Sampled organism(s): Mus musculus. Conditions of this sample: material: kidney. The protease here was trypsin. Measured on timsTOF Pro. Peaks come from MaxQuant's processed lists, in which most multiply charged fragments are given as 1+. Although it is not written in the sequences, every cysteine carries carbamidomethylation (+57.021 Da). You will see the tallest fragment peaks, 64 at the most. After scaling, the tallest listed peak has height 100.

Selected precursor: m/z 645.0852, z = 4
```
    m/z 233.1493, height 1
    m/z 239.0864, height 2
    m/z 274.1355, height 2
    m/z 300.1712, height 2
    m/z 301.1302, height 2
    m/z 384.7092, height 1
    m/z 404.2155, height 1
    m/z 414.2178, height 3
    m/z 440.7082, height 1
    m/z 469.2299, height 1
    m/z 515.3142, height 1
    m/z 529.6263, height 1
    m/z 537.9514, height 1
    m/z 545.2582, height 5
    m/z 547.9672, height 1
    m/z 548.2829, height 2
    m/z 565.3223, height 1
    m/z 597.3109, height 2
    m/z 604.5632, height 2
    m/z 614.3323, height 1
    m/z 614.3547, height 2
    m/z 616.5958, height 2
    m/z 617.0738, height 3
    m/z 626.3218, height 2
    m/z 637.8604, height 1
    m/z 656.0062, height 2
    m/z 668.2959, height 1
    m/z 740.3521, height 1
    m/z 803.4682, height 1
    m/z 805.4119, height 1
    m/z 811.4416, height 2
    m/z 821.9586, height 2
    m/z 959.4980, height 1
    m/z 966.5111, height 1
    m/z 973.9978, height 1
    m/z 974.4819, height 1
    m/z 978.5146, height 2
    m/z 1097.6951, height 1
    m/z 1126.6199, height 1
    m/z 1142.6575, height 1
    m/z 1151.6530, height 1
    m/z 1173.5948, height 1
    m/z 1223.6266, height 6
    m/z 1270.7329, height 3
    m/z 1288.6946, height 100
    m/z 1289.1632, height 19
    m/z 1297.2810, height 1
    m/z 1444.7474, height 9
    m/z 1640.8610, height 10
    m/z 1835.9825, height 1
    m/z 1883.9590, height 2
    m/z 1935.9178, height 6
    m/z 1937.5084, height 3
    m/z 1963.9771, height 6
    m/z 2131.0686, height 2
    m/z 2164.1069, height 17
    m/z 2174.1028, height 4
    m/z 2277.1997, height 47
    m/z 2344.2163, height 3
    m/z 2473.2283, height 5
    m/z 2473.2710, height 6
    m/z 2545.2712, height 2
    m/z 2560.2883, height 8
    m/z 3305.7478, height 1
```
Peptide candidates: {"NWLK[+72.0211]EGHPVTSEPSRPEPAVFK": "low"}
Peak identities:
```
    m/z 233.1493, height 1, annotation unassigned
    m/z 239.0864, height 2, annotation unassigned
    m/z 274.1355, height 2, annotation unassigned
    m/z 300.1712, height 2, annotation unassigned
    m/z 301.1302, height 2, annotation b(2)
    m/z 384.7092, height 1, annotation unassigned
    m/z 404.2155, height 1, annotation unassigned
    m/z 414.2178, height 3, annotation b(3)
    m/z 440.7082, height 1, annotation unassigned
    m/z 469.2299, height 1, annotation b(7) 2+
    m/z 515.3142, height 1, annotation unassigned
    m/z 529.6263, height 1, annotation unassigned
    m/z 537.9514, height 1, annotation unassigned
    m/z 545.2582, height 5, annotation unassigned
    m/z 547.9672, height 1, annotation unassigned
    m/z 548.2829, height 2, annotation unassigned
    m/z 565.3223, height 1, annotation unassigned
    m/z 597.3109, height 2, annotation b(4)-NH3
    m/z 604.5632, height 2, annotation unassigned
    m/z 614.3323, height 1, annotation b(4)
    m/z 614.3547, height 2, annotation unassigned
    m/z 616.5958, height 2, annotation unassigned
    m/z 617.0738, height 3, annotation unassigned
    m/z 626.3218, height 2, annotation unassigned
    m/z 637.8604, height 1, annotation unassigned
    m/z 656.0062, height 2, annotation unassigned
    m/z 668.2959, height 1, annotation unassigned
    m/z 740.3521, height 1, annotation unassigned
    m/z 803.4682, height 1, annotation unassigned
    m/z 805.4119, height 1, annotation unassigned
    m/z 811.4416, height 2, annotation unassigned
    m/z 821.9586, height 2, annotation unassigned
    m/z 959.4980, height 1, annotation unassigned
    m/z 966.5111, height 1, annotation unassigned
    m/z 973.9978, height 1, annotation y(18)-NH3 2+
    m/z 974.4819, height 1, annotation unassigned
    m/z 978.5146, height 2, annotation unassigned
    m/z 1097.6951, height 1, annotation unassigned
    m/z 1126.6199, height 1, annotation unassigned
    m/z 1142.6575, height 1, annotation unassigned
    m/z 1151.6530, height 1, annotation unassigned
    m/z 1173.5948, height 1, annotation unassigned
    m/z 1223.6266, height 6, annotation y(21)-NH3 2+
    m/z 1270.7329, height 3, annotation unassigned
    m/z 1288.6946, height 100, annotation unassigned
    m/z 1289.1632, height 19, annotation p 2+
    m/z 1297.2810, height 1, annotation unassigned
    m/z 1444.7474, height 9, annotation y(13)
    m/z 1640.8610, height 10, annotation y(15)
    m/z 1835.9825, height 1, annotation unassigned
    m/z 1883.9590, height 2, annotation unassigned
    m/z 1935.9178, height 6, annotation unassigned
    m/z 1937.5084, height 3, annotation unassigned
    m/z 1963.9771, height 6, annotation y(18)
    m/z 2131.0686, height 2, annotation unassigned
    m/z 2164.1069, height 17, annotation y(19)
    m/z 2174.1028, height 4, annotation unassigned
    m/z 2277.1997, height 47, annotation y(20)
    m/z 2344.2163, height 3, annotation unassigned
    m/z 2473.2283, height 5, annotation unassigned
    m/z 2473.2710, height 6, annotation unassigned
    m/z 2545.2712, height 2, annotation unassigned
    m/z 2560.2883, height 8, annotation unassigned
    m/z 3305.7478, height 1, annotation unassigned
```